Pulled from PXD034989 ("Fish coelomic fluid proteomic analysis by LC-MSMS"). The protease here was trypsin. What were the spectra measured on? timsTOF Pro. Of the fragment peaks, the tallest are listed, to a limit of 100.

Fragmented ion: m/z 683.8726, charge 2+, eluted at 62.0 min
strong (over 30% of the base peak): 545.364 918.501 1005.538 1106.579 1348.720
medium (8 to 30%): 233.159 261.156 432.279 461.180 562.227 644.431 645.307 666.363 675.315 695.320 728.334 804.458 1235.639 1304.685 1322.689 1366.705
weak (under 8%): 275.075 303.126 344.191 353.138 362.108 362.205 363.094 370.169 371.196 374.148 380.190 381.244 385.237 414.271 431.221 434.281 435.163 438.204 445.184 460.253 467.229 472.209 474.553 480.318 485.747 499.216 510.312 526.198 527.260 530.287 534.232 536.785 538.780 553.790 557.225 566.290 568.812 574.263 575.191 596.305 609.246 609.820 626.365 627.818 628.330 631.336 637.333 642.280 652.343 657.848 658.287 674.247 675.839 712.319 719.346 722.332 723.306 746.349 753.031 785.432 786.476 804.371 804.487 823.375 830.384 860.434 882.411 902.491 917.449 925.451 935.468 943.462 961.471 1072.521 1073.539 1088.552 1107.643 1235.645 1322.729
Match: LFTSNC[Carbamidomethyl]VIATIK (99%)
Modified residues: carbamidomethylation on C6; Calculated mass: 1365.7326 Da; Intensity explained: 47%; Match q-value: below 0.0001; Order not fixed by the main ion series: L1-F2, A9-K12
Marked peaks: 1106.579 -> y10; 1005.538 -> y9; 918.501 -> y8; 545.364 -> y5; 804.458 -> y7; 432.279 -> y4; 644.431 -> y6; 233.159 -> a2; 261.156 -> b2; 461.180 -> internal-SNC[Carbamidomethyl]V; 553.790 -> y10 2+; 362.205 -> b3; 723.306 -> b6; 303.126 -> internal-TSN; 374.148 -> internal-NC[Carbamidomethyl]V; 804.371 -> b7-H2O; 935.468 -> b8; 344.191 -> b3-H2O; 1235.645 -> y11-H2O; 431.221 -> b4-H2O; 414.271 -> y4-H2O; 362.108 -> internal-SNC[Carbamidomethyl]; 917.449 -> b8-H2O